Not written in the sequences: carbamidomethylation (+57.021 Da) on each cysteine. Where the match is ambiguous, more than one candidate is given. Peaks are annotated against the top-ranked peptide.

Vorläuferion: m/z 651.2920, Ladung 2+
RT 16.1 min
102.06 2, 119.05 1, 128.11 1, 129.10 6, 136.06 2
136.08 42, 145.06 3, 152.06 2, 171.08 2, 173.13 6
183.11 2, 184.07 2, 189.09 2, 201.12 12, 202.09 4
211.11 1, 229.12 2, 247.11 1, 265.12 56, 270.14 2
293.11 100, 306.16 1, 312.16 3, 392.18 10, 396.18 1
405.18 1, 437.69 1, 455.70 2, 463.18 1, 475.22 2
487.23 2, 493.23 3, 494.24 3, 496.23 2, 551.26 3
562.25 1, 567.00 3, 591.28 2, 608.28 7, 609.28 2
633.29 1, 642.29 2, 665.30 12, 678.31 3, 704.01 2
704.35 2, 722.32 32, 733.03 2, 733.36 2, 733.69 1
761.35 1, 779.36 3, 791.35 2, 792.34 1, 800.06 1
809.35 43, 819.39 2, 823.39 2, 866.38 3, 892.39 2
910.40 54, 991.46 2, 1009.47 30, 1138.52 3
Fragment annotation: 293.11: b2, 265.12: a2, 910.40: y10, 809.35: y9, 136.08: imm(Y), 722.32: y8, 1009.47: y11, 665.30: y7, 201.12: VT internal, 392.18: b3, 608.28: y6, 173.13: VT-CO internal, 551.26: y5, 493.23: b4, 1138.52: y12, 145.06: SG internal, 494.24: y4, 892.39: y10-H2O, 791.35: y9-H2O, 475.22: b4-H2O, 189.09: TS internal, 102.06: imm(E), 496.23: y11-H2O++, 229.12: EV internal, 183.11: VT-H2O internal, 455.70: y10++, 171.08: TS-H2O internal, 991.46: y11-H2O, 642.29: p-H2O++, 562.25: b5-H2O, 396.18: y9-H2O++, 211.11: EV-H2O internal, 306.16: y2, 405.18: y9++
Interpretation: YEVTSGGGGTSRM
Assignment confidence: 99%
Alternative assignments: none close
Mods: none; Calculated mass: 1300.5718 Da; Precursor mass error: -1.8 ppm; Intensity explained: 88%; Bonds covered: 10 of 12; Protein: Desmoplakin (DSP, P15924); Location: 28-40; Taxon: Homo sapiens

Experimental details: In terms of species, the sample is from Homo sapiens. Method used for fragmentation: HCD.